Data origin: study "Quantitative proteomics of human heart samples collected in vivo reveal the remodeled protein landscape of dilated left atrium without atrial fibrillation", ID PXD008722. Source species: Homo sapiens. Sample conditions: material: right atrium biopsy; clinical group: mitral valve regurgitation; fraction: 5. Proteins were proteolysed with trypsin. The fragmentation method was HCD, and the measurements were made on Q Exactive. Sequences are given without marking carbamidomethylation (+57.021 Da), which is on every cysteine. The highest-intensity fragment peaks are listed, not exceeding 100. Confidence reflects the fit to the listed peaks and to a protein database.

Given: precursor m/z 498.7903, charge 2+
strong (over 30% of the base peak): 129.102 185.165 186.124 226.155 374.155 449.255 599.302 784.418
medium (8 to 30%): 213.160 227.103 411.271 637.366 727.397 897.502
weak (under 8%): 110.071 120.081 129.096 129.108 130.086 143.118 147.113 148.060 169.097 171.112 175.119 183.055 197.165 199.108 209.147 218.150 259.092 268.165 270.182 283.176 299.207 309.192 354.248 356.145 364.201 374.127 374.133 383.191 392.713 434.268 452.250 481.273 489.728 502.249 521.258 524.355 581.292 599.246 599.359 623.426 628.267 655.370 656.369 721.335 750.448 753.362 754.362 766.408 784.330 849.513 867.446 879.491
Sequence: VLGKPKPEE (0.99)
PTMs: none
Molecular formula: C45H77N11O14
Monoisotopic mass: 995.5651 Da
Intensity explained: 79%
Backbone bonds with an ion: 7 of 8
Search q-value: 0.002
Taxon: Homo sapiens
Termini: one end was not made by the enzyme
Residues the ladder does not order: P7-E8
Interpreted peaks: 148.060 y1+; 374.155 y3+; 502.249 y4+; 599.302 y5+; 727.397 y6+; 364.201 y6++; 784.418 y7+; 392.713 y7++; 897.502 y8+; 449.255 y8++; 213.160 b2+; 270.182 b3+; 623.426 b6+; 849.513 b8+; 259.092 y2-H2O+; 356.145 y3-H2O+; 581.292 y5-H2O+; 766.408 y7-H2O+; 879.491 y8-H2O+; 185.165 a2+; 143.118 internal LG-CO; 171.112 internal LG; 186.124 internal GK; 199.108 internal PE-CO; 226.155 internal KP; 227.103 internal PE; 283.176 internal GKP; 299.207 internal LGK; 354.248 internal KPK; 411.271 internal GKPK; 452.250 internal PKPE